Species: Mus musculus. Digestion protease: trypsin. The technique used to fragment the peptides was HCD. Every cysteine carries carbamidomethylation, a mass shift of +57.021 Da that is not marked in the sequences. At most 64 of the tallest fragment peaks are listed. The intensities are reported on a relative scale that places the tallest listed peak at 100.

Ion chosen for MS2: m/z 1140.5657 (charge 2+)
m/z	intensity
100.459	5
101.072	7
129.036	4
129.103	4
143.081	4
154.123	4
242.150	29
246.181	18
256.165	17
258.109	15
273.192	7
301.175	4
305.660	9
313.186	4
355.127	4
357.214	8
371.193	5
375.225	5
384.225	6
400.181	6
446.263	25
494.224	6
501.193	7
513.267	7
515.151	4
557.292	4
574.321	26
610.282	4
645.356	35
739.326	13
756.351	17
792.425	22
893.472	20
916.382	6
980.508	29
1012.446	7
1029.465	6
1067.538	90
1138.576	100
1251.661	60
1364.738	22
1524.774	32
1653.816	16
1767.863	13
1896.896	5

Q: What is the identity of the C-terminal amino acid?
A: Residue: lysine (K).

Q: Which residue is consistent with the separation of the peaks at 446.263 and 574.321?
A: The interval measures 128.058 and matches glutamine (Q), residue mass 128.059.

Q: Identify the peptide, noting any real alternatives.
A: AALQENECLLASSTFAQAEVK
Confidence in the match: 99%

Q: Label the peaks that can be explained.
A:
  1138.58 y11
  1067.54 y10
  1251.66 y12
  645.36 y6
  1524.77 y14
  980.51 y9
  242.15 LQ internal
  574.32 y5
  446.26 y4
  792.43 y7
  1364.74 y13
  893.47 y8
  246.18 y2
  256.17 b3
  756.35 b7
  1653.82 y15
  258.11 QE internal
  1767.86 y16
  739.33 b7-NH3
  357.21 y3-H2O
  101.07 Imm-Q
  501.19 QENE internal
  1012.45 b9-NH3
  513.27 b5
  384.23 b4
  1029.47 b9
  916.38 b8
  400.18 AQAE internal
  375.23 y3
  1896.90 y17
  371.19 LQE internal
  610.28 b6-NH3
  313.19 ALQ internal
  557.29 y5-NH3
  143.08 b2
  129.10 y1-H2O

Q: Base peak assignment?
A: It is y11 at m/z 1138.576: the last 11 residues (ASSTFAQAEVK), charge 1+.

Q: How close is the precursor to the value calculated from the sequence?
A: We calculate m/z 1140.5625, so the error is +2.8 ppm.

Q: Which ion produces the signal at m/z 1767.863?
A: The annotation at m/z 1767.863 is y16, which stands for the last 16 residues (NECLLASSTFAQAEVK), charge 1+.

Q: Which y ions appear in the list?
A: y2, y3, y4, y5, y6, y7, y8, y9, y10, y11, y12, y13, y14, y15, y16 and y17.